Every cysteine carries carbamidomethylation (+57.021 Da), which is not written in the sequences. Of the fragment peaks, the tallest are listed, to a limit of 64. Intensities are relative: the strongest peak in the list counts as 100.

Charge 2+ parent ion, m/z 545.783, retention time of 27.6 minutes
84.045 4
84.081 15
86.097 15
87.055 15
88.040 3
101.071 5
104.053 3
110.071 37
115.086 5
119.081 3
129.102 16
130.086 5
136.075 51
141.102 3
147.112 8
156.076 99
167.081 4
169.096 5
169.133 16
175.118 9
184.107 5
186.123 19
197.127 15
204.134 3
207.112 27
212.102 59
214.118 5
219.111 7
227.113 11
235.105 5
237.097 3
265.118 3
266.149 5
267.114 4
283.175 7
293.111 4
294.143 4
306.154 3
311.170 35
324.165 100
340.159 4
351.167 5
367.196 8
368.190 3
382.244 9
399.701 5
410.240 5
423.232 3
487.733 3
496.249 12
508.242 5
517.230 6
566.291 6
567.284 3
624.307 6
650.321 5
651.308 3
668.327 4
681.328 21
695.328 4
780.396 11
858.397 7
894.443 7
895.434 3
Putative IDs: {"VPNVGGGSVPAH": "very strong, 99%"}
Modifications: none; Monoisotopic mass: 1089.5567 Da; Explained intensity: 67%; Backbone bonds with an ion: 10 of 11; From protein: Ribosomal-protein-alanine N-acetyltransferase (rimI, A0A0K2GAC1); Position in protein: 167-178
Annotation: {"156.076": "y1", "227.113": "y2", "324.165": "y3", "423.232": "y4", "567.284": "y6", "624.307": "y7", "681.328": "y8", "780.396": "y9", "894.443": "y10", "496.249": "y11++", "197.127": "b2", "311.170": "b3", "410.240": "b4", "668.327": "b8", "306.154": "y3-H2O", "487.733": "y11-NH3++", "294.143": "b3-NH3", "650.321": "b8-H2O", "651.308": "b8-NH3", "169.133": "a2", "283.175": "a3", "382.244": "a4", "141.102": "int PA-CO", "169.096": "int PA", "184.107": "int PN-CO", "186.123": "int NV-CO", "212.102": "int PN", "214.118": "int NV", "368.190": "int PNVG", "87.055": "immonium N", "110.071": "immonium H"}

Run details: In terms of species, the sample is from Nitrospira moscoviensis. Enzyme used for proteolysis: trypsin. Instrument = Q Exactive.